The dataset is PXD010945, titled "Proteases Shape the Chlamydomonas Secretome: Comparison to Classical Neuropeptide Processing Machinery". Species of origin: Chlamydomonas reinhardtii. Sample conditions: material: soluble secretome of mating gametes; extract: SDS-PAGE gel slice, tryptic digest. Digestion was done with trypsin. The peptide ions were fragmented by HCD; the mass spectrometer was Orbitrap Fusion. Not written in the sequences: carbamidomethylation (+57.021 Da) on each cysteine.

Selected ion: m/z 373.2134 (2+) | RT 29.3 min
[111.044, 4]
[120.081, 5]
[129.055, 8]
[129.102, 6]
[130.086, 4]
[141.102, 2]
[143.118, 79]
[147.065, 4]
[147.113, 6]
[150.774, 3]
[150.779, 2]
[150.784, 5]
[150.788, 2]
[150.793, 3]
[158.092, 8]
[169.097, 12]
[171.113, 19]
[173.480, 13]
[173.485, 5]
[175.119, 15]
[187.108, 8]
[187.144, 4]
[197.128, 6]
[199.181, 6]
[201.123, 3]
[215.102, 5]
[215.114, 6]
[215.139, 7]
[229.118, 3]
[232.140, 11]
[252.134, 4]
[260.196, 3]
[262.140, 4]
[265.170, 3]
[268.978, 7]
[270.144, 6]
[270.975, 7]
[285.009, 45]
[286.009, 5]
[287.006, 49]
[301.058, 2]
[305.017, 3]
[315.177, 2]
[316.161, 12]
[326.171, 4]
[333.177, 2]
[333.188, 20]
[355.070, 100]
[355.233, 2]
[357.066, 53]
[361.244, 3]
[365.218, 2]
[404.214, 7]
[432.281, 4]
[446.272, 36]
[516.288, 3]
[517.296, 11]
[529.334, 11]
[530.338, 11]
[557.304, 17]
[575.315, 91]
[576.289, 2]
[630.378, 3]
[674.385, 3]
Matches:
1) AVELTGR | near certain, 99%
Formula: C31H56N10O11
Share of listed intensity explained: 40%
Protein: Metal-dependent protein hydrolase (CHLRE_02g118900v5, A0A2K3E3H5)
Fragment matches:
| m/z | ion |
|---|---|
| 143.118 | a2+ |
| 158.092 | y1-NH3+ |
| 171.113 | b2+ |
| 175.119 | y1+ |
| 215.114 | y2-NH3+ |
| 232.140 | y2+ |
| 315.177 | y3-H2O+ |
| 316.161 | y3-NH3+ |
| 333.188 | y3+ |
| 446.272 | y4+ |
| 557.304 | y5-H2O+ |
| 575.315 | y5+ |
| 674.385 | y6+ |